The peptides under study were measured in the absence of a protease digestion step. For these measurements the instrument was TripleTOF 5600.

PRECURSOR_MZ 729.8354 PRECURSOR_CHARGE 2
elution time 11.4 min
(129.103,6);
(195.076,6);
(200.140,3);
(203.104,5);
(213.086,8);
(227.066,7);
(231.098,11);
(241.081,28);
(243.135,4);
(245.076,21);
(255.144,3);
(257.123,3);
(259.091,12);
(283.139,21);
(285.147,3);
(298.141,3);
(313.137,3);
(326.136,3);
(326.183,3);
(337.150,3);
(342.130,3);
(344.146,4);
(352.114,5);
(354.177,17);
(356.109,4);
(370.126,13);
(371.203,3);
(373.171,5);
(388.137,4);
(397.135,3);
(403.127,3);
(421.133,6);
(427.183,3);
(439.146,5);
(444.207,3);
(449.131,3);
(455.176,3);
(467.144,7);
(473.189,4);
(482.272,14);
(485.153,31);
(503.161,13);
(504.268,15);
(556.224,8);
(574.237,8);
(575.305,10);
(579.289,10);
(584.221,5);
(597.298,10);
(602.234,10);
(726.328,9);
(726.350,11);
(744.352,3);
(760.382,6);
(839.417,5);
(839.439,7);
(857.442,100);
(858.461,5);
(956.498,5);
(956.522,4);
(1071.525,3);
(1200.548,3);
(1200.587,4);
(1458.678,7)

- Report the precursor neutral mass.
  1457.656 Da, which is the difference m/z − 1.00728 multiplied by 2.

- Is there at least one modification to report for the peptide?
  No reportable modification.

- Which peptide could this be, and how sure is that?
  EEEDVPGQAKDEL (confidence 99%)

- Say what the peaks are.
  y4 504.27, y5 575.31, y7 760.38, y8 857.44, y9 956.50, y10 1071.53, y11 1200.59, b2 259.09, b3 388.14, b4 503.16, b5 602.23, y2-H2O 243.14, y8-H2O 839.42, b2-H2O 241.08, b3-H2O 370.13, b4-H2O 485.15, b5-H2O 584.22, a2 231.10, a5 574.24, internal-AK 200.14, internal-ED-H2O 227.07, internal-ED 245.08, internal-GQA 257.12, internal-PGQ 283.14, internal-EDV-H2O 326.14, internal-EDV 344.15, internal-PGQA 354.18, internal-KDE 373.17, internal-AKDE 444.21, internal-EEDV 473.19, internal-PGQAK 482.27, internal-PGQAKD 597.30

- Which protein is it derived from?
  Calreticulin (CALR, P27797), residues 405 to 417.

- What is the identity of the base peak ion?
  What appears at m/z 857.442 is y8, namely the last 8 residues (PGQAKDEL), charge 1+.

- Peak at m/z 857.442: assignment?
  m/z 857.442: y8, the last 8 residues (PGQAKDEL), charge 1+.